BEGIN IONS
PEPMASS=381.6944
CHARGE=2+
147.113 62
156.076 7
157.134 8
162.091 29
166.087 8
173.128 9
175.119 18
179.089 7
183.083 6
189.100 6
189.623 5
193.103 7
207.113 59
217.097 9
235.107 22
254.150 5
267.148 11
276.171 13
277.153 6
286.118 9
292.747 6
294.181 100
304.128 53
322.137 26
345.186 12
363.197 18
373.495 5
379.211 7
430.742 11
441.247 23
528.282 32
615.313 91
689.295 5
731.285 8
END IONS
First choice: FSSITAH
Confidence in the match: high
Modified residues: none
Monoisotopic mass: 761.3708 Da
Mass error: +4.5 ppm
Intensity explained: 46%
Bonds covered: 4 of 6
Protein match: General transcription factor 3C polypeptide 2 (GTF3C2, Q8WUA4)
Observed mass: 761.374 Da
Peptide ends: one end was not made by the enzyme
Residues whose order the peaks leave open: I4-A6
Peaks accounted for:
- 156.08: y1+ +H
- 441.25: y4+ +ITA
- 528.28: y5+ +S
- 615.31: y6+ +S
- 235.11: b2+ +FS
- 322.14: b3+ +S
- 217.10: b2-H2O+
- 304.13: b3-H2O+
- 207.11: a2+

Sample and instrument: Sample species: Homo sapiens. Recorded for this sample: material: cells; extract: streptavidin pull-down of biotinylated proteins. The proteins underwent trypsin digestion. For these measurements the instrument was Q Exactive HF. The peak lists were processed by MaxQuant, which moves fragments of known charge to their 1+ m/z.